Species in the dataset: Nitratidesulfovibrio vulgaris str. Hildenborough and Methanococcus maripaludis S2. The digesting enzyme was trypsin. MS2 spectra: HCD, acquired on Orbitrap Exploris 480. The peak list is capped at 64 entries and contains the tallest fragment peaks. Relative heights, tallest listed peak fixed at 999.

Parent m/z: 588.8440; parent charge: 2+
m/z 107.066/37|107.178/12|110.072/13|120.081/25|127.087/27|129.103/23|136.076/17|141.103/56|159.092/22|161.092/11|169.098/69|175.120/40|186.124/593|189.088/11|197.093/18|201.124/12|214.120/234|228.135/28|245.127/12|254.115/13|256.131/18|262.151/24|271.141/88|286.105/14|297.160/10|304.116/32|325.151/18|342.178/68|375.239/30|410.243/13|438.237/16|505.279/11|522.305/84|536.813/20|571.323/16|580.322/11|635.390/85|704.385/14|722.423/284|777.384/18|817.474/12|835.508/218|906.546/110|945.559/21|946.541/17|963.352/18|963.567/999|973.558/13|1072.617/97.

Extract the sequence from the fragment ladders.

Since the precursor at m/z 588.8440 has charge 2+, its neutral mass is 1175.673 Da.

y ladder from the C-terminus, baseline water + proton = 19.018:
y1 175.120: +156.102 = R
y2 262.151: +87.031 = S
y3 375.239: +113.088 = L/I
y4 522.305: +147.066 = F
y5 635.390: +113.085 = L/I
y6 722.423: +87.033 = S
y7 835.508: +113.085 = L/I
y8 906.546: +71.038 = A
y9 963.567: +57.021 = G
Whole peptide (MH+) minus the last y ion: 213.11 = a mass that would fit G + R, or N + V

From a start of one proton (1.007), the b ions read from the N-terminal end:
b2 214.120: +213.113 = a mass that would fit G + R, or N + V
b3 271.141: +57.021 = G
b4 342.178: +71.037 = A

Result: [gap 213.113]GALSLFLSR, incomplete where a mass is shown. L stands for leucine or isoleucine, which have the same mass.

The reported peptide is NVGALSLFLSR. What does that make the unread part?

Gap 213.113 -> NV (213.111)
Its calculated mass is 1175.666 Da, and the precursor gives 1175.673.

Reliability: 0.99
Peak annotations:
120.081 → imm F
175.120 → y1
186.124 → a2
197.093 → b2-NH3
201.124 → int(LS)
214.120 → b2
228.135 → int(VGA)
245.127 → y2-NH3
254.115 → b3-NH3
262.151 → y2
271.141 → b3
325.151 → b4-NH3
342.178 → b4
375.239 → y3
438.237 → b5-NH3
505.279 → y4-NH3
522.305 → y4
635.390 → y5
722.423 → y6
835.508 → y7
906.546 → y8
945.559 → y9-H2O
946.541 → y9-NH3
963.567 → y9